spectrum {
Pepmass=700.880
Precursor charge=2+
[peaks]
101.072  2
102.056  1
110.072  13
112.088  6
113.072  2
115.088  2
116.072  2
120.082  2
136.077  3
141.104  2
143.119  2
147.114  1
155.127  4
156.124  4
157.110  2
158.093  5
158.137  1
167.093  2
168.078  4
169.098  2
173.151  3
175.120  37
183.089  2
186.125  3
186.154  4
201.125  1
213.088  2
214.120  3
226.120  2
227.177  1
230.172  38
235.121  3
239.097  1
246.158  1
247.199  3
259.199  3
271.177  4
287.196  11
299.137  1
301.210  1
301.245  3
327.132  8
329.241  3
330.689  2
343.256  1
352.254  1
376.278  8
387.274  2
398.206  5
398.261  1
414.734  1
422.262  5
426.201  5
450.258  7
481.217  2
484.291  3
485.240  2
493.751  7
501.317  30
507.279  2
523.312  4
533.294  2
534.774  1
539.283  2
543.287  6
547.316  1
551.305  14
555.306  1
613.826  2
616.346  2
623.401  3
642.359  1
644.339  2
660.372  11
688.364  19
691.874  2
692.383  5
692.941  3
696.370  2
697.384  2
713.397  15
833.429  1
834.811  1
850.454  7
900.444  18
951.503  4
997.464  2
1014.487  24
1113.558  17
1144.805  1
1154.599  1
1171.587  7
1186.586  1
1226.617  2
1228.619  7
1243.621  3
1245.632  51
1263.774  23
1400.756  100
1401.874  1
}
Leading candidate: (+229.16)-GYTHPDNVLR
Confidence: 0.99
Modifications: a TMT 6/10/11-plex tag on the N-terminus | Molecular formula: C59[13C]4H98N17[15N]O18 | Share of listed intensity explained: 65% | Bonds covered: 9 of 9 | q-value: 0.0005 | Protein match: Fumarate hydratase class I (fumA, Q0K8Q6) | Protein's organism: Cupriavidus necator | Precursor neutral mass: 1399.745 Da
Assignments:
| m/z | ion |
|---|---|
| 110.072 | imm H |
| 112.088 | imm R-17 |
| 136.077 | imm Y |
| 157.110 | y1-18 |
| 158.093 | y1-17 |
| 175.120 | y1 |
| 230.172 | whole tag |
| 259.199 | a1 |
| 271.177 | y2-17 |
| 287.196 | b1 |
| 327.132 | internal PDN |
| 387.274 | y3 |
| 422.262 | a2 |
| 426.201 | internal PDNV |
| 450.258 | b2 |
| 484.291 | y4-17 |
| 501.317 | y4 |
| 523.312 | a3 |
| 533.294 | b3-18 |
| 539.283 | internal PDNVL |
| 551.305 | b3 |
| 613.826 | b9(2+) |
| 616.346 | y5 |
| 660.372 | a4 |
| 688.364 | b4 |
| 691.874 | parent-18(2+) |
| 696.370 | y6-17 |
| 713.397 | y6 |
| 833.429 | y7-17 |
| 850.454 | y7 |
| 900.444 | b6 |
| 951.503 | y8 |
| 997.464 | b7-17 |
| 1014.487 | b7 |
| 1113.558 | b8 |
| 1400.756 | parent |

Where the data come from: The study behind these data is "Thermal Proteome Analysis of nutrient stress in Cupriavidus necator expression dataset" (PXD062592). The biological source of the sample is Cupriavidus necator H16. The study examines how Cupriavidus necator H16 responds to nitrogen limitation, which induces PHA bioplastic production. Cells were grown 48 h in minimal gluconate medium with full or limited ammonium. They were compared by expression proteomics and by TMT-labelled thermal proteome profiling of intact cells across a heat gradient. Sample details: strain: H16; material: cells. The digest was prepared with trypsin. The instrument was Q Exactive. Charge deconvolution was applied to those fragments whose charge was readable.